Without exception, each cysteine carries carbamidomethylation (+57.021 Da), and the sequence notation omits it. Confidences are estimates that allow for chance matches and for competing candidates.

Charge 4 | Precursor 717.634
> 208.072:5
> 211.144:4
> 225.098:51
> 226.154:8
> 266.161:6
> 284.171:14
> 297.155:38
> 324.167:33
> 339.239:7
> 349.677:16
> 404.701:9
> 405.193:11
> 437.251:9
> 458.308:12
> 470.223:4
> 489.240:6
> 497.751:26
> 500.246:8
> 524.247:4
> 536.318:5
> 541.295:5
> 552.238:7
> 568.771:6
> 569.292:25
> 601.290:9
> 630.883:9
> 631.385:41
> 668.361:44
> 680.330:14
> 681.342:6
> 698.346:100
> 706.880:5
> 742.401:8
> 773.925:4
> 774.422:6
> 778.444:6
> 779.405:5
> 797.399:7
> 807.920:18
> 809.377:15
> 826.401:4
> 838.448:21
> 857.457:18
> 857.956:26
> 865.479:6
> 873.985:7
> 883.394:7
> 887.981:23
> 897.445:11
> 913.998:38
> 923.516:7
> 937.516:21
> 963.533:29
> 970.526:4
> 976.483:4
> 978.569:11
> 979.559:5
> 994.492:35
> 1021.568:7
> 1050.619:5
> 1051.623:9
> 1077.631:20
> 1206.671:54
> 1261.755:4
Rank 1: KPLPDQVSIVEPKDEVVPAQPTSEHK - almost certain
PTMs: none | Elemental formula: C127H207N33O42 | Calculated monoisotopic mass: 2866.5076 Da
Fragment annotation: 284.17: y2 | 500.25: y4 | 601.29: y5 | 698.35: y6 | 349.68: y6^2 | 826.40: y7 | 897.45: y8 | 994.49: y9 | 497.75: y9^2 | 226.15: b2 | 339.24: b3 | 778.44: b7 | 865.48: b8 | 978.57: b9 | 1077.63: b10 | 1206.67: b11 | 773.93: b14^2 | 838.45: b15^2 | 887.98: b16^2 | 937.52: b17^2 | 1021.57: b19^2 | 266.16: y2-H2O | 680.33: y6-H2O | 809.38: y7-NH3 | 404.70: y7-H2O^2 | 405.19: y7-NH3^2 | 976.48: y9-H2O | 489.24: y9-NH3^2 | 211.14: int PL | 297.16: int PAQ | 470.22: int EPKD | 552.24: int PTSEH | 569.29: int PKDEV | 668.36: int PKDEVV | 774.42: b14^2+i

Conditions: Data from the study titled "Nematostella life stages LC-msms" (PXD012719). Origin (species): Nematostella vectensis. Proteins were subjected to digestion with trypsin. Mass spectrometer: Q Exactive. Fragmentation method: HCD.